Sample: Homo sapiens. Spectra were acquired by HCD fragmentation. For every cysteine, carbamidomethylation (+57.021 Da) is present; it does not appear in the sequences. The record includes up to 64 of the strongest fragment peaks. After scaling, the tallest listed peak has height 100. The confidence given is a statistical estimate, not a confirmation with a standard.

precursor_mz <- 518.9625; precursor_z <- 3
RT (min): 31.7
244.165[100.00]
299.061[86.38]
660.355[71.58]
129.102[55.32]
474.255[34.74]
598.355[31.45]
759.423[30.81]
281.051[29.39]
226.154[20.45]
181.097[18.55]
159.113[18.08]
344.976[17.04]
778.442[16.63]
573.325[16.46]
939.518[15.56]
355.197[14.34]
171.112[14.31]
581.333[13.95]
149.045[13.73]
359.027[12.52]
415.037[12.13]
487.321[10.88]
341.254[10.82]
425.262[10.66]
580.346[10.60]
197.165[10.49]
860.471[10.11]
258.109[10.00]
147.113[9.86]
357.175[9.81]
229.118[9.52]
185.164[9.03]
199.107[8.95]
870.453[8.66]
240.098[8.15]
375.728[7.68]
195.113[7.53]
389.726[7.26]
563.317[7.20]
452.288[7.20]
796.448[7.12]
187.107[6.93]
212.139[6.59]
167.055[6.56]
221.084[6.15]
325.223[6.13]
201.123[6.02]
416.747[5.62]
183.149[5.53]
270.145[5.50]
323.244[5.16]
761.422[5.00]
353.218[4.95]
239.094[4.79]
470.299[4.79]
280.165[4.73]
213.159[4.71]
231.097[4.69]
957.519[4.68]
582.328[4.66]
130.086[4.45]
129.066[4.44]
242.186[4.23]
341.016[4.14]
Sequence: KIVEQPTVSVTEPK (prob. 99%)
PTMs: none; Calculated monoisotopic mass: 1553.8665 Da; Matched intensity: 65%; Cleavages seen: 12 of 13; Species: Homo sapiens; Residues whose order the peaks leave open: K1-I2
Labelled peaks:
244.165[100.00] <y2>
299.061[86.38] <?>
660.355[71.58] <y6>
129.102[55.32] <y1-H2O>
474.255[34.74] <y4>
598.355[31.45] <b5>
759.423[30.81] <y7>
281.051[29.39] <?>
226.154[20.45] <y2-H2O>
181.097[18.55] <PT-H2O internal>
159.113[18.08] <?>
344.976[17.04] <?>
778.442[16.63] <b7-H2O>
573.325[16.46] <y5>
939.518[15.56] <y9-H2O>
355.197[14.34] <y3-H2O>
171.112[14.31] <PT-CO internal>
581.333[13.95] <b5-NH3>
149.045[13.73] <?>
359.027[12.52] <?>
415.037[12.13] <?>
487.321[10.88] <?>
341.254[10.82] <b3>
425.262[10.66] <?>
580.346[10.60] <b5-H2O>
197.165[10.49] <?>
860.471[10.11] <y8>
258.109[10.00] <EQ internal>
147.113[9.86] <y1>
357.175[9.81] <VEQ internal>
229.118[9.52] <y4-NH3++>
185.164[9.03] <IV-CO internal>
199.107[8.95] <PT internal>
870.453[8.66] <?>
240.098[8.15] <EQ-H2O internal>
375.728[7.68] <?>
195.113[7.53] <?>
389.726[7.26] <b7-H2O++>
563.317[7.20] <?>
452.288[7.20] <b4-H2O>
796.448[7.12] <b7>
187.107[6.93] <y3++>
212.139[6.59] <?>
167.055[6.56] <?>
221.084[6.15] <?>
325.223[6.13] <?>
201.123[6.02] <TV internal>
416.747[5.62] <?>
183.149[5.53] <?>
270.145[5.50] <?>
323.244[5.16] <b3-H2O>
761.422[5.00] <?>
353.218[4.95] <?>
239.094[4.79] <?>
470.299[4.79] <b4>
280.165[4.73] <?>
213.159[4.71] <IV internal>
231.097[4.69] <TE internal>
957.519[4.68] <y9>
582.328[4.66] <?>
130.086[4.45] <y1-NH3>
129.066[4.44] <?>
242.186[4.23] <b2>
341.016[4.14] <?>